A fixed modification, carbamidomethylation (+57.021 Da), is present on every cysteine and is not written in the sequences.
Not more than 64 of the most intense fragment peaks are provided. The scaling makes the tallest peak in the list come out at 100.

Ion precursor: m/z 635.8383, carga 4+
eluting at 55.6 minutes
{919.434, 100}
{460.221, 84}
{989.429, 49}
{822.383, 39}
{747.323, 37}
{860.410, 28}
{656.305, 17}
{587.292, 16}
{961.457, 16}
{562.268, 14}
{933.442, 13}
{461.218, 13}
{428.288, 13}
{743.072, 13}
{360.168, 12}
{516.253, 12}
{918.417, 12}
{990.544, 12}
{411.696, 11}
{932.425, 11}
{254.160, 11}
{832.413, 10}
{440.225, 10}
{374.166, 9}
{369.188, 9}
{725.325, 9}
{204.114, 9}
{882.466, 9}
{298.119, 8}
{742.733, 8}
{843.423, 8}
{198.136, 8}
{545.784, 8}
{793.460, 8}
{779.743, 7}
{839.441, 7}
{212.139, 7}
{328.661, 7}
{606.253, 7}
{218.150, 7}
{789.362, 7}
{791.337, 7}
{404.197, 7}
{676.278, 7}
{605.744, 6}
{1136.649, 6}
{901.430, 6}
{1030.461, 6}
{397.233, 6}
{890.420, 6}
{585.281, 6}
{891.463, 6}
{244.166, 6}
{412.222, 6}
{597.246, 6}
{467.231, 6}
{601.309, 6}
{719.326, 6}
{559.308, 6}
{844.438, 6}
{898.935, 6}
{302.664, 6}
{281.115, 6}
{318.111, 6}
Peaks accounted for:
218.15  y2+
298.12  b2-NH3+
397.23  y7++
428.29  y4+
742.73  y20+++
743.07  y20+++ 13C
793.46  y7+
1136.65  y10+
Peptide call: WQSGSLRPFHHAFPVHDLPLAK
Confidence: weak, 60%
Neutral mass: 2539.324 Da

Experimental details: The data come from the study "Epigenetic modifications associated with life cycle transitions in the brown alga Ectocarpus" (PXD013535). Origin (species): Ectocarpus siliculosus. Sample conditions: strain: Ec32; material: histones from isolated nuclei; extract: acid-extracted histones, SDS-PAGE gel band, protease digest. Digested with trypsin. MS instrument: Q Exactive HF-X | fragmentation: HCD.